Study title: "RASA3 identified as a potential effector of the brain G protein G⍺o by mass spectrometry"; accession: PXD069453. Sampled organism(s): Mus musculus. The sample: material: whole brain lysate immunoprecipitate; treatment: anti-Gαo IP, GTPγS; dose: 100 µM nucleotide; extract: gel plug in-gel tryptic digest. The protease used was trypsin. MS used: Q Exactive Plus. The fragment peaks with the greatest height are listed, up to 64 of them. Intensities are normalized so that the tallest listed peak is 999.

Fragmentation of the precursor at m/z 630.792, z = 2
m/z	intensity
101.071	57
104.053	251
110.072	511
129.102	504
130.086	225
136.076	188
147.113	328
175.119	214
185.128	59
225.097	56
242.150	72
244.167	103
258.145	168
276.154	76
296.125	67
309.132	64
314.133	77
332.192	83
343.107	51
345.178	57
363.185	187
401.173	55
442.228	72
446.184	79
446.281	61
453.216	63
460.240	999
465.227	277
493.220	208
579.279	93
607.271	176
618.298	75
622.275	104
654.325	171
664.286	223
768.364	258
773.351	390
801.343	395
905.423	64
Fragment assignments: 101.071: immonium Q; 104.053: immonium M; 110.072: immonium H; 129.102: y1-H2O+; 130.086: y1-NH3+; 147.113: y1+; 258.145: y2-H2O+; 276.154: y2+; 296.125: PSE-H2O internal; 309.132: HNG internal; 314.133: PSE internal; 345.178: y3-H2O+; 363.185: y3+; 401.173: b7++; 442.228: y4-H2O+; 453.216: y8++; 460.240: y4+; 465.227: a4+; 493.220: b4+; 579.279: y5-H2O+; 607.271: b5+; 622.275: precursor-NH3++; 654.325: y6+; 664.286: b6+; 768.364: y7+; 773.351: a7+; 801.343: b7+; 905.423: y8+
Proposed peptide: (-17.03)-QLMHNGHPSEK
Confidence: confident
Modifications: cyclisation to pyroglutamate on the N-terminus
Elemental formula: C53H81N17O17S
Monoisotopic mass: 1259.5717 Da
Explained intensity: 85%
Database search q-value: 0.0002
Protein match: Spectrin beta chain, non-erythrocytic 1 (Sptbn1, Q62261)
Protein's organism: Mus musculus
Neutral mass: 1259.569 Da
Order taken from the database: Q1-M3